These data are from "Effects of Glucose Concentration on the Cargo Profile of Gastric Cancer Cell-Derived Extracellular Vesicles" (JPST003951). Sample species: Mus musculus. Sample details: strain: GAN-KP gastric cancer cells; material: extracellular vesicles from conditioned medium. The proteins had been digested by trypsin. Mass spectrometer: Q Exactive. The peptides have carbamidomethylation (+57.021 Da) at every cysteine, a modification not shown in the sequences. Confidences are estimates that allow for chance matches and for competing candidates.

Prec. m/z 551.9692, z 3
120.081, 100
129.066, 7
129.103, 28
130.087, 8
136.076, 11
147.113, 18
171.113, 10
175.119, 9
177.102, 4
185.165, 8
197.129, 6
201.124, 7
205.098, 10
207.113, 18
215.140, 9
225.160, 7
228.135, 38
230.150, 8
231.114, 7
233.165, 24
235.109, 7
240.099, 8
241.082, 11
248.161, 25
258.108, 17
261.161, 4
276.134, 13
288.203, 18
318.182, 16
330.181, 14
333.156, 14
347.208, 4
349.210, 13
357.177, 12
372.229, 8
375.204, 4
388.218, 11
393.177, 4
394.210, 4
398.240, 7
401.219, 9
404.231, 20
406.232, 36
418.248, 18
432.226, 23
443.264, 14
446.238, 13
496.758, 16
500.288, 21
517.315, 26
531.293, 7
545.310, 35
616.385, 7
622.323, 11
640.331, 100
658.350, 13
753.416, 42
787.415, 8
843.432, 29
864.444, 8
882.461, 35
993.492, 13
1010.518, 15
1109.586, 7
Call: LGFAGVVQEISFGTTK
Match probability: 99%
Modified residues: none
Monoisotopic mass: 1652.8774 Da
Mass error: +5.1 ppm
Share of listed intensity explained: 72%
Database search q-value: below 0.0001
Source protein: T-complex protein 1 subunit epsilon (Cct5, P80316)
Residues: 353-368
Taxon: Mus musculus
Order not fixed by the main ion series: L1-G2, A4-G5, S11-F12
Assigned peaks: 120.081 (F immonium) | 129.066 (internal AG) | 129.103 (y1-H2O) | 130.087 (y1-NH3) | 147.113 (y1) | 171.113 (b2) | 177.102 (internal GF-CO) | 201.124 (internal IS) | 205.098 (internal GF) | 207.113 (internal SF-CO) | 228.135 (internal VQ) | 230.150 (y2-H2O) | 235.109 (internal SF) | 240.099 (internal QE-H2O) | 248.161 (y2) | 258.108 (internal QE) | 276.134 (internal GFA) | 318.182 (b3) | 333.156 (internal GFAG) | 349.210 (y3) | 357.177 (internal VQE) | 375.204 (internal FAGV) | 388.218 (y4-H2O) | 393.177 (internal SFGT) | 406.232 (y4) | 418.248 (a5) | 446.238 (b5) | 496.758 (y9-H2O++) | 517.315 (a6) | 545.310 (b6) | 622.323 (y6-H2O) | 640.331 (y6) | 753.416 (y7) | 864.444 (y8-H2O) | 882.461 (y8) | 993.492 (y9-NH3) | 1010.518 (y9) | 1109.586 (y10)